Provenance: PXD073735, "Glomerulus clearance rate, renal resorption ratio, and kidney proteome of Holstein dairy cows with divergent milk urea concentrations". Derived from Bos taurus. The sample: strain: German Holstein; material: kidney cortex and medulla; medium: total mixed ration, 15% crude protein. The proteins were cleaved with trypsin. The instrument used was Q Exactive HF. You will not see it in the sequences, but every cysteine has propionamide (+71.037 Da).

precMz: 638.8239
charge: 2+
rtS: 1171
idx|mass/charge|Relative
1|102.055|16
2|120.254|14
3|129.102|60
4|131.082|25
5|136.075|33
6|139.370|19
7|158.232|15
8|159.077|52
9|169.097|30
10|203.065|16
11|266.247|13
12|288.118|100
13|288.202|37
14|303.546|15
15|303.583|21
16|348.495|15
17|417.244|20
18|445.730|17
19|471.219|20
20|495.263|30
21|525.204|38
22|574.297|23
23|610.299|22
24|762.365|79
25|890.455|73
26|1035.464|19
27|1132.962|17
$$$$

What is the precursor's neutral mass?
Evaluating 2 × (m/z − 1.00728) gives 1275.633 Da.

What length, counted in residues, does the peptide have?
The peptide has 11 residues.

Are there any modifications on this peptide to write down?
No, there is none to report.

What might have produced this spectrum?
SAEVKTEDELR
Assignment confidence: 0.99

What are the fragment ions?
102.055 -> imm E | 131.082 -> a2 | 159.077 -> b2 | 288.118 -> b3 | 288.202 -> y2 | 417.244 -> y3 | 445.730 -> y7²⁺ | 495.263 -> y8²⁺ | 762.365 -> y6 | 890.455 -> y7